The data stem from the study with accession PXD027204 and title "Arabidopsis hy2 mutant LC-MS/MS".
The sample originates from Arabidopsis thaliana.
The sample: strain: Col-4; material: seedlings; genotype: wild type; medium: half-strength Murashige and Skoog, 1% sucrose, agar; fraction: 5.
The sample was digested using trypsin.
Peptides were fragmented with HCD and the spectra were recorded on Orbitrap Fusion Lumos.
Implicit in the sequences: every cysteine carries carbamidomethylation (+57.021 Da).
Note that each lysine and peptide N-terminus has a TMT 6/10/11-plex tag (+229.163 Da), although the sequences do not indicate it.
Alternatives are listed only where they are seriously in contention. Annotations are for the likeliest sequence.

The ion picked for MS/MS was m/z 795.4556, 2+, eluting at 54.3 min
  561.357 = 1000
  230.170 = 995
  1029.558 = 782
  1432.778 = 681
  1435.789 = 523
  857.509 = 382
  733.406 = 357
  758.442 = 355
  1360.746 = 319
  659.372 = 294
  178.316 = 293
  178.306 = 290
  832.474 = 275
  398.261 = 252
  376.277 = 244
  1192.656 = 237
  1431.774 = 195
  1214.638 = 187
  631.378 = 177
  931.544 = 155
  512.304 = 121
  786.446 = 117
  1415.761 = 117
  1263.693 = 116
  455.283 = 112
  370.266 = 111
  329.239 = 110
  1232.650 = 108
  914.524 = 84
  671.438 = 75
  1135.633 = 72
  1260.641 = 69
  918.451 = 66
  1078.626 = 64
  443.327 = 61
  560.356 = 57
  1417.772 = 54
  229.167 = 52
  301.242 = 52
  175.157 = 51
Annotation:
| m/z | ion |
|---|---|
| 376.277 | y1 |
| 561.357 | y3 |
| 733.406 | y5 |
| 832.474 | y6 |
| 931.544 | y7 |
| 1135.633 | y9 |
| 1192.656 | y10 |
| 1263.693 | y11 |
| 398.261 | b2 |
| 455.283 | b3 |
| 512.304 | b4 |
| 659.372 | b5 |
| 758.442 | b6 |
| 857.509 | b7 |
| 914.524 | b8 |
| 1029.558 | b9 |
| 1214.638 | b11 |
| 370.266 | a2 |
| 631.378 | a5 |
| 786.446 | prec-H2O++ |
| 230.170 | intact tag |
Shortlist: {"PAGGFVVGDGQK": 0.99}
Modified residues: only the fixed ones | Theoretical neutral mass: 1588.8979 Da | Matched intensity: 67% | Protein match: Sugar transport protein 1 (STP1, P23586) | Neutral mass: 1588.897 Da | Residues the ladder does not order: G10-Q11